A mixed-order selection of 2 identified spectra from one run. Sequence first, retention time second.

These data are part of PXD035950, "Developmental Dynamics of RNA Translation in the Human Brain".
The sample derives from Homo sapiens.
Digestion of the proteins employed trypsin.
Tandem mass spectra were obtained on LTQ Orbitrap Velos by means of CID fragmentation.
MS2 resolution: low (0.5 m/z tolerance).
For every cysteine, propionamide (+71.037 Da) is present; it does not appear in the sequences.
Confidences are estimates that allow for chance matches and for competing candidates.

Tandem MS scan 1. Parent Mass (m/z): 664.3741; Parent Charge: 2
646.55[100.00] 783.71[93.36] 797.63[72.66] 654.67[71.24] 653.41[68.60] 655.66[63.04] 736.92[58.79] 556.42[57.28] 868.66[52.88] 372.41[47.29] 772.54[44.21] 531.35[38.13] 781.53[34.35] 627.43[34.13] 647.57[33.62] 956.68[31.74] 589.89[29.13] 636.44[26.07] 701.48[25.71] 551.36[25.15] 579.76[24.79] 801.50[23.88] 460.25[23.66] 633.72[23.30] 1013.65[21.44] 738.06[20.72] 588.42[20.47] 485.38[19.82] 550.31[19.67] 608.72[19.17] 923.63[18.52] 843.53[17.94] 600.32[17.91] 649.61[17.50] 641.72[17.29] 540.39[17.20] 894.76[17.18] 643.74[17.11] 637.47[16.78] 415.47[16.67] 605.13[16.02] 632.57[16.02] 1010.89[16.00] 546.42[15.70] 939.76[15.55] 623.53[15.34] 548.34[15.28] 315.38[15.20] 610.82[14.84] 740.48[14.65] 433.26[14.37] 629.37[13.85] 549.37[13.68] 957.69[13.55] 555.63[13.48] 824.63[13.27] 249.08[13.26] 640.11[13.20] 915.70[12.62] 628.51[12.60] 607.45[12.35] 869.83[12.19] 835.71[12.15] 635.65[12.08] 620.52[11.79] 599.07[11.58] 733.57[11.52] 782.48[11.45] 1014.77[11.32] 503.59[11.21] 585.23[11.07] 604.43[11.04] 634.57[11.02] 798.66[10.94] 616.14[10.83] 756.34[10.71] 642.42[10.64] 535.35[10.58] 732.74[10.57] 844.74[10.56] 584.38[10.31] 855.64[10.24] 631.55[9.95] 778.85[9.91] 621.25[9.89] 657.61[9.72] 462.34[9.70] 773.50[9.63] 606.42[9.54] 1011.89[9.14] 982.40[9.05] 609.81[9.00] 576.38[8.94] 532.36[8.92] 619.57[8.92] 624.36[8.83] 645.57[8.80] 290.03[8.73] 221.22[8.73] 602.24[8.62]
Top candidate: AVM[Oxidation]AAAGIAAIGPAK
Match confidence: firm
Competing matches: none
Peak annotations: y3 315.38, y4 372.41, b5 460.25, y5 485.38, b6 531.35, b6 M+1 532.36, y6 556.42, b7 588.42, y7 627.43, y7 M+1 628.51, b8 701.48, y8 740.48, b9 772.54, b9 M+1 773.50, y9 797.63, y9 M+1 798.66, b10 843.53, y10 868.66, y10 M+1 869.83, y11 939.76, b11 956.68, b11 M+1 957.69, b12 1013.65, b12 M+1 1014.77
Retention time: 61.6 min

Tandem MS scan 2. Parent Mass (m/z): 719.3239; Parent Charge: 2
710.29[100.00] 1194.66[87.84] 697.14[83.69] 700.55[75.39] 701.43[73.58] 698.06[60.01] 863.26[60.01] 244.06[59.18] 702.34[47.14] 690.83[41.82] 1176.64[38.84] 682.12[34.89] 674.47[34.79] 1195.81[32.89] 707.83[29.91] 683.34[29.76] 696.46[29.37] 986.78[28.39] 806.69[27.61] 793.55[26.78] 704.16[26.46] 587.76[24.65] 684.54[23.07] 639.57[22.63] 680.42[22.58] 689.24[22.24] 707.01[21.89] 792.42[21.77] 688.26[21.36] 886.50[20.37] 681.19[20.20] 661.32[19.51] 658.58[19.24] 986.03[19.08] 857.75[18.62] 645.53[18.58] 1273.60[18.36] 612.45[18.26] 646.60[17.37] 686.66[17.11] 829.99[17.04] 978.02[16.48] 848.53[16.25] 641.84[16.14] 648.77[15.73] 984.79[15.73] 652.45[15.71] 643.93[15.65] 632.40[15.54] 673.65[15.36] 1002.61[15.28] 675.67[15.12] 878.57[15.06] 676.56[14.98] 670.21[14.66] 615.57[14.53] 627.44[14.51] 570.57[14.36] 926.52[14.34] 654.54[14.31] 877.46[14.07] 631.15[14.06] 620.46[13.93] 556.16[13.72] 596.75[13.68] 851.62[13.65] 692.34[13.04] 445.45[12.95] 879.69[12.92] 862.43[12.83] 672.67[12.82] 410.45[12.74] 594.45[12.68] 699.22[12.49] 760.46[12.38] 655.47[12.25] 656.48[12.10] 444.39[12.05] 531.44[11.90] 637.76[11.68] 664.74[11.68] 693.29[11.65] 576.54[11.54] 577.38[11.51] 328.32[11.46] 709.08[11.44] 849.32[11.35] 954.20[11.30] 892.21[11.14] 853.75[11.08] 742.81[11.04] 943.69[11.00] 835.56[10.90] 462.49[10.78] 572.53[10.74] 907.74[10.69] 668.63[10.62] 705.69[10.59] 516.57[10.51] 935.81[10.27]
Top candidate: LEDGTEFDSSLPQ
Match confidence: firm
Competing matches: none
Peak annotations: y2 244.06, y4 444.39, y5 531.44, b6-H2O 627.44, b6 645.53, p-H2O++ 710.29, b7 792.42, y7 793.55, b11-H2O 1176.64, b11 1194.66, b12-H2O 1273.60
Retention time: 65.5 min